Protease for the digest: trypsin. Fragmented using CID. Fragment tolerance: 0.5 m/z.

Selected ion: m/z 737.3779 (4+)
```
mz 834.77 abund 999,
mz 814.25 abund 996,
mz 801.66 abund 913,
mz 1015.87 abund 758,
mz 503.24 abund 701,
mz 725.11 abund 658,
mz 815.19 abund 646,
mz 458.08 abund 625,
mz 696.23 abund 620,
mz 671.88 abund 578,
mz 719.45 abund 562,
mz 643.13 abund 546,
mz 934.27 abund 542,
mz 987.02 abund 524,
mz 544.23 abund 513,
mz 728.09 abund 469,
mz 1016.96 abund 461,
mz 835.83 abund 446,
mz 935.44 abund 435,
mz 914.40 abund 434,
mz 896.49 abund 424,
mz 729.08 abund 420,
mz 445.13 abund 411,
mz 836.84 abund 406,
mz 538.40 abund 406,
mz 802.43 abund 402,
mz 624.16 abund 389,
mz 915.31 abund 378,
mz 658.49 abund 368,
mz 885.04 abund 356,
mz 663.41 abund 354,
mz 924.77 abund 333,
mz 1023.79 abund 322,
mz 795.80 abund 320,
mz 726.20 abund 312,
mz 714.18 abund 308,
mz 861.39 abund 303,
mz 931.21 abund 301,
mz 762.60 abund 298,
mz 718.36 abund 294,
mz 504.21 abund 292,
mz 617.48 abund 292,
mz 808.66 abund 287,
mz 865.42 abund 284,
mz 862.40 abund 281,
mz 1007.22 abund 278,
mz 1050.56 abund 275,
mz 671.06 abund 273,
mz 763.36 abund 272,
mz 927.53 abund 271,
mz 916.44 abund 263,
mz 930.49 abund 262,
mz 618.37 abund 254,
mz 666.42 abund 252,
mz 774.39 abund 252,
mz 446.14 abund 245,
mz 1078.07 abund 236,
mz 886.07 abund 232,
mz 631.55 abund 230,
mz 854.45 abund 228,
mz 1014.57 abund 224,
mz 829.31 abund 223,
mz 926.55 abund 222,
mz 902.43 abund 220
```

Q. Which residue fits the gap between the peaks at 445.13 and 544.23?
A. Peak-to-peak difference 99.10; matches valine (V), residue mass 99.07.

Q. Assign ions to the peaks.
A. y4 445.13; y5 544.23; y6 643.13; y7 774.39; y8 861.39; y15^2 795.80; b17^2 930.49; b18^2 987.02; b20-H2O^2 1078.07

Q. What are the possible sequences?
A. IQHSITAQDHQPTPDSCIISMVVGQLK, probability 99%

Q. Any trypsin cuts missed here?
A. Missed cleavages: none.

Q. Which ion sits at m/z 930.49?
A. The ion observed at m/z 930.49 is b17^2. It represents the first 17 residues (IQHSITAQDHQPTPDSC), charge 2+.

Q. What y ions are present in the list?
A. y4, y5, y6, y7, y8 and y15.

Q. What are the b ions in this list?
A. b17 and b18.